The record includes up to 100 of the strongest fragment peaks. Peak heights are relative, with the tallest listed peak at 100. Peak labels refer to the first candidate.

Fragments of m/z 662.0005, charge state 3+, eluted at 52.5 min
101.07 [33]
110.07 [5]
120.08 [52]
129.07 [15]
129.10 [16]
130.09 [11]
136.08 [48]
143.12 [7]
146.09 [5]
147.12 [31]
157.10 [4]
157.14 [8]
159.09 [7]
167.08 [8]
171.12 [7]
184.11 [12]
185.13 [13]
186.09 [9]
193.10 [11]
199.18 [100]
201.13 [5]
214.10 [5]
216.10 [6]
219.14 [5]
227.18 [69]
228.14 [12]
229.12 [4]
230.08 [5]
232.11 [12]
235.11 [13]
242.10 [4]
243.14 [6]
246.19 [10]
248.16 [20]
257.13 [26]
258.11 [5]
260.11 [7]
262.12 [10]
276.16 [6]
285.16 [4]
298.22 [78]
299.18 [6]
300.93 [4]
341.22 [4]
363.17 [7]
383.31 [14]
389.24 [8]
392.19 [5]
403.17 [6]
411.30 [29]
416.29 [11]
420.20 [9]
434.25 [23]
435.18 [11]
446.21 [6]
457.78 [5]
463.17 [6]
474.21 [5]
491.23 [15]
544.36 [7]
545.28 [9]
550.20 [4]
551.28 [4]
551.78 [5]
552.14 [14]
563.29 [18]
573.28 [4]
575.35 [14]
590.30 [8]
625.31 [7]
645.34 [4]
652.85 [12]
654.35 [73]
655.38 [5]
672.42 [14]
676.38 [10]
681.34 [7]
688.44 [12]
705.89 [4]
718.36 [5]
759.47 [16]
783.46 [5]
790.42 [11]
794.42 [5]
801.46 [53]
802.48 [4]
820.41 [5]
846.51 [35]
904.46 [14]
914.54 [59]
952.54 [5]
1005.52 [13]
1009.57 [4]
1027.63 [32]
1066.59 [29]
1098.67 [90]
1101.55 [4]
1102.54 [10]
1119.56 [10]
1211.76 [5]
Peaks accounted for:
y1: 147.12
y2: 248.16
y3: 434.25
y4: 563.29
y5: 676.38
y6: 790.42
y7: 904.46
y8: 1005.52
y9: 1119.56
b2: 129.07
b3: 257.13
b4: 420.20
b5: 491.23
b6: 590.30
b8: 718.36
y1-18: 129.10
y1-17: 130.09
y4-18: 545.28
y9-18: 1101.55
y9-17: 1102.54
y9-18(2+): 551.28
y9-17(2+): 551.78
y10-17(2+): 625.31
b4-17: 403.17
b6-17: 573.28
a2: 101.07
int AVG: 228.14
int AVGA: 299.18
int QYA: 363.17
imm. F: 120.08
imm. Y: 136.08
imm. W: 159.09
Peptide call: AGQYAVGAFNTNNLEWTK
Estimated probability: 99%
Runners-up: none close
Chemical formula: C89H130N24O28
Calculated mass: 1982.9486 Da
Bond coverage: 15 of 17
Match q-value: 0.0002
Observed mass: 1982.980 Da
Probably co-isolated: IIALIEQQGIVK (2+), giving b2 227.18, y2 246.19, b3 298.22, b4 411.30, y4 416.29, y5 544.36, y6 672.42, y7 801.46, y8 914.54, y9 1027.63, y10 1098.67

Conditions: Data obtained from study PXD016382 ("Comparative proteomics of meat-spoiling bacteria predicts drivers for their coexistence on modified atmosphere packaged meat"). Experimental condition: material: bacterial cells; medium: meat simulation medium; time: exponential growth phase. The proteins underwent trypsin digestion. Instrument and fragmentation method: Q Exactive HF-X, HCD.